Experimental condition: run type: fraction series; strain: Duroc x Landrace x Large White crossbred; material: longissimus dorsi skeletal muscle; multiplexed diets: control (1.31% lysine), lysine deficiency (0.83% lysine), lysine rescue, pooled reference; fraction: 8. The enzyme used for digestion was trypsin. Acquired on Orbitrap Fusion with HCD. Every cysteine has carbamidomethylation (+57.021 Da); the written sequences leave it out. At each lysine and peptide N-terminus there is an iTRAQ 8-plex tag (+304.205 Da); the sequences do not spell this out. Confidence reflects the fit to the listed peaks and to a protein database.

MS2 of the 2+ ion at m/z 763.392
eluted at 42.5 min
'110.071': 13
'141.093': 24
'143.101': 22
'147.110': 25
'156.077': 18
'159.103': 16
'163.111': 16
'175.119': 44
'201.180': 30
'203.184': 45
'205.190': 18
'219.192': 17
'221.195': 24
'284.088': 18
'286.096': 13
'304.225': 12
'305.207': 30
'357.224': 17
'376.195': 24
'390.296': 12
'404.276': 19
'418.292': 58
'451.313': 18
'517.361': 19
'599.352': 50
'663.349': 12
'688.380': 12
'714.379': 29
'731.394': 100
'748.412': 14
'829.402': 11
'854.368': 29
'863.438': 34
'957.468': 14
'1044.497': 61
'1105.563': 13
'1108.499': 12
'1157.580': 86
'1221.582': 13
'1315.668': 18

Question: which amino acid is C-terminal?
Residue: arginine (R).

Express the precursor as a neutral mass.
A neutral mass of 1524.769 Da follows from (m/z − 1.00728) × 2.

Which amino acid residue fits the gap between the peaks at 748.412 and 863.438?
A gap of 115.026 fits aspartate (D), residue mass 115.027.

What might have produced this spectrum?
LSQDDLEM(ox)VR
Estimated confidence: confident, 99%

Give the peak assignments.
y1: 175.119
y3-CH4SO: 357.224
a1: 390.296
b1: 418.292
y5-CH4SO: 599.352
y5: 663.349
y6-CH4SO: 714.379
b4-NH3: 731.394
b4: 748.412
y7-CH4SO: 829.402
b5: 863.438
y9-CH4SO: 1044.497
b7: 1105.563
y9: 1108.499

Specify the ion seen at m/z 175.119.
m/z 175.119 corresponds to y1, i.e. the last residue (R), charge 1+.

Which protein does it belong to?
Titin (A0A480SN35), residues 26831 to 26840 (not unique: other genes encoding it, 18).

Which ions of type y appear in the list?
y1, y5 and y9.